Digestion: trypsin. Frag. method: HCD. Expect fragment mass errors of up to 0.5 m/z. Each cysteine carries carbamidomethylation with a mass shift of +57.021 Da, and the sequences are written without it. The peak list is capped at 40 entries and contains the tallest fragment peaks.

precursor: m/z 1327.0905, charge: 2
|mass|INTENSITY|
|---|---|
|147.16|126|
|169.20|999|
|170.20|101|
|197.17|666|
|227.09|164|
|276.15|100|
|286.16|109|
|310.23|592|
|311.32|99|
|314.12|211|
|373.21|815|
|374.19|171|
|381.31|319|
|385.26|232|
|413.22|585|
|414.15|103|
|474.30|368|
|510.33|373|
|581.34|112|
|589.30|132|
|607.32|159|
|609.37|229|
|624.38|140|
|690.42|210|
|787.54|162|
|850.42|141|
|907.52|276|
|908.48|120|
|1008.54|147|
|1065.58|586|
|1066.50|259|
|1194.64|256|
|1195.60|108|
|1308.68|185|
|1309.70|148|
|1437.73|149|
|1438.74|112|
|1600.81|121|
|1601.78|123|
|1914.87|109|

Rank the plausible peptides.
CGLVPVLAENYENEGTGCTDTPEK
Est. probability: 99%

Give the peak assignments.
y1 (147.16) | y2 (276.15) | y3 (373.21) | y3 M+1 (374.19) | y4 (474.30) | y5 (589.30) | b6-17 (609.37) | y6 (690.42) | y7 (850.42) | y8 (907.52) | y8 M+1 (908.48) | y9 (1008.54) | y10 (1065.58) | y10 M+1 (1066.50) | y11 (1194.64) | y11 M+1 (1195.60) | y12 (1308.68) | y12 M+1 (1309.70) | y13 (1437.73) | y13 M+1 (1438.74) | y14 (1600.81) | y14 M+1 (1601.78) | y17 (1914.87)

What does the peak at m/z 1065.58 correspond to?
mz=1065.58; ion=y10; description=the last 10 residues (GTGCTDTPEK), charge 1+

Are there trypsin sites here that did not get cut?
None present.